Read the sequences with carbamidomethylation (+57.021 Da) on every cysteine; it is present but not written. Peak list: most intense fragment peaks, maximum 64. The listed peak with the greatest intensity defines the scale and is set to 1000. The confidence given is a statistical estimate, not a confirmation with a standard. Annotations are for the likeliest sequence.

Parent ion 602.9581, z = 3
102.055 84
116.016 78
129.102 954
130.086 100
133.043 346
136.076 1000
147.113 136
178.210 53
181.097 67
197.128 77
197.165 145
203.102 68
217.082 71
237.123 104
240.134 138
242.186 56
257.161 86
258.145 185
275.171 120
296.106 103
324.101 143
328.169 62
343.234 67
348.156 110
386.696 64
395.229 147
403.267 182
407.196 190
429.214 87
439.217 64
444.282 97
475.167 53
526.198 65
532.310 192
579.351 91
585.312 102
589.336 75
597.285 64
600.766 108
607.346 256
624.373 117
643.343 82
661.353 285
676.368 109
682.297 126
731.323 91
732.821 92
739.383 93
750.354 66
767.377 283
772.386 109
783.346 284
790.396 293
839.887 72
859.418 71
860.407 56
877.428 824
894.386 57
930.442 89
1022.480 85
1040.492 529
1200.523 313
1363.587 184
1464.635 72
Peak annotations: 147.113 y1 | 275.171 y2 | 403.267 y3 | 532.310 y4 | 661.353 y5 | 790.396 y6 | 877.428 y7 | 439.217 y7++ | 1040.492 y8 | 1200.523 y9 | 600.766 y9++ | 1363.587 y10 | 682.297 y10++ | 1464.635 y11 | 732.821 y11++ | 783.346 y12++ | 839.887 y13++ | 242.186 b2 | 343.234 b3 | 444.282 b4 | 607.346 b5 | 767.377 b6 | 930.442 b7 | 129.102 y1-H2O | 130.086 y1-NH3 | 257.161 y2-H2O | 258.145 y2-NH3 | 643.343 y5-H2O | 772.386 y6-H2O | 386.696 y6-H2O++ | 859.418 y7-H2O | 860.407 y7-NH3 | 1022.480 y8-H2O | 589.336 b5-H2O | 750.354 b6-NH3 | 579.351 a5 | 739.383 a6 | 597.285 prec-NH3+++ | 203.102 int. TT | 217.082 int. SE | 296.106 int. YC-CO | 324.101 int. YC | 475.167 int. SEEE | 526.198 int. TTYC | 102.055 E immonium | 133.043 C(cam) immonium | 136.076 Y immonium
First choice: KITTYCYSEEEKQK
Certainty: very strong, 99%
Modifications: only the fixed ones
Formula: C78H123N19O28S
Calculated monoisotopic mass: 1805.8506 Da
Error: +1.1 ppm
Explained intensity: 84%
Neutral mass: 1805.852 Da
Order not shown by the fragments: none

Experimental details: The specimen is from Borreliella burgdorferi. Recorded for this sample: run type: fraction series; strain: B31-5A4; extract: total proteome, high pH reversed-phase fractionation; fraction: fraction 10.